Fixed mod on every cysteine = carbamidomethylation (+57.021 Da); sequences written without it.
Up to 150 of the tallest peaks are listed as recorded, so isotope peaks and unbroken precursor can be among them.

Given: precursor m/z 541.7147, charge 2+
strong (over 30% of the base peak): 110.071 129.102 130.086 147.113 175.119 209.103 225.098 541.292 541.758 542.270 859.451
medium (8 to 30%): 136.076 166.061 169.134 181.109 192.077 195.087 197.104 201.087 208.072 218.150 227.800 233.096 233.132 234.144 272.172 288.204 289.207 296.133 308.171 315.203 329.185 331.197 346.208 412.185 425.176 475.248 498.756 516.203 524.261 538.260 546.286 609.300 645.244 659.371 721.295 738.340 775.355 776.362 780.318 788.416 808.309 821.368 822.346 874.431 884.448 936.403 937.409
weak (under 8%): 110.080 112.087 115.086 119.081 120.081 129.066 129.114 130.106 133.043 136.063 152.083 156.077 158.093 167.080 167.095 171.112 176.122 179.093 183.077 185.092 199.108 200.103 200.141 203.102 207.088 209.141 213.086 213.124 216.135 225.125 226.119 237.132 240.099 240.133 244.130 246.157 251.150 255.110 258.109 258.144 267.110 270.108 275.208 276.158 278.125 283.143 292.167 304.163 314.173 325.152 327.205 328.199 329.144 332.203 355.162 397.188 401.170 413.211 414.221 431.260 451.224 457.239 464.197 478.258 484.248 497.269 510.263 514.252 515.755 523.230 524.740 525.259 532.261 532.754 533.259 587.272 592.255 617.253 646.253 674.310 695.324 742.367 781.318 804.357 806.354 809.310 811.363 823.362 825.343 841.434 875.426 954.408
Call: EMTEQCER - 0.90
Mods: only the fixed ones
Calculated monoisotopic mass: 1081.4168 Da
Mass error: -1.8 ppm
Explained intensity: 7%
Bond coverage: 6 of 7
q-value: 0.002
Taxon: Mus musculus
Neutral mass: 1081.415 Da
Peak identities:
  175.12 y1 +R
  304.16 y2 +E
  464.20 y3 +C
  592.26 y4 +Q
  721.30 y5 +E
  822.35 y6 +T
  158.09 y1-NH3
  233.10 a2
  112.09 Imm-R-NH3
  129.11 Imm-R
  133.04 Imm-C(cam)
  176.12 y1 iso1
Probably mixed in: SHAEIAEQAK, 2+, precursor 542.27. Ions: y1 147.11, y2 218.15, b2 225.10, y3 346.21, b6 609.30, y6 659.37, y7 788.42, y8 859.45

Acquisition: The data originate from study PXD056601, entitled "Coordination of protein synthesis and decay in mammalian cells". The sample was prepared from Mus musculus. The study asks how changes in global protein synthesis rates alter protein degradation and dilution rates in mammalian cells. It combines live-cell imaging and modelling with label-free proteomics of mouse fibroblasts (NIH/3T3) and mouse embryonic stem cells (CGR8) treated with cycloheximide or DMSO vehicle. Digest: trypsin. The instrument was Orbitrap Exploris 480, and the fragmentation method was HCD.